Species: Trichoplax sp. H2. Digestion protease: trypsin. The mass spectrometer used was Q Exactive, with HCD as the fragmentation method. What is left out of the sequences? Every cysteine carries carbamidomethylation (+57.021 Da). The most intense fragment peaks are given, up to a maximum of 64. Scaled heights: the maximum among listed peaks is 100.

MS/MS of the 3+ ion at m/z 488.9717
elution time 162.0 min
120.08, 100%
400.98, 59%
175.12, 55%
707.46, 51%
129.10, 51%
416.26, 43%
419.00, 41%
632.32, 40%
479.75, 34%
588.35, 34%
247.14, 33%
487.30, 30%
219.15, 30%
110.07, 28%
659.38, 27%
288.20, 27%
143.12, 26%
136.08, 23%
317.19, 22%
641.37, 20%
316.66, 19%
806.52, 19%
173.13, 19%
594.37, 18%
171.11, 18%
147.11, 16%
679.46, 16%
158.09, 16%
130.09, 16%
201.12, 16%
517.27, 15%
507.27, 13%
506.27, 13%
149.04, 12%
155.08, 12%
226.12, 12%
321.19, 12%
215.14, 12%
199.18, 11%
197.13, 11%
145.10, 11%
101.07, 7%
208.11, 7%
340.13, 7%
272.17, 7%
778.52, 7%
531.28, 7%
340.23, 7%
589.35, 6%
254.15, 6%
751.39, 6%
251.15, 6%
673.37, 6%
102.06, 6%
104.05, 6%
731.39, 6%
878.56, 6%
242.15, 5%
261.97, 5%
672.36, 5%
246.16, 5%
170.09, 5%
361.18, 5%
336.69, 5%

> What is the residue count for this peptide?
15 amino acid residues.

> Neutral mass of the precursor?
1463.893 Da, which is the difference m/z − 1.00728 multiplied by 3.

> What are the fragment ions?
{"175.12": "y1", "707.46": "b7", "416.26": "y4", "588.35": "y6", "487.30": "y5", "659.38": "y7", "317.19": "y3", "641.37": "y7-H2O", "806.52": "b8", "594.37": "b6", "679.46": "a7", "158.09": "y1-NH3", "321.19": "y7-H2O^2+", "101.07": "a2", "242.15": "internal AVA", "246.16": "y2"}

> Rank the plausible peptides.
  AGVRPILVATAVAAR (0.99)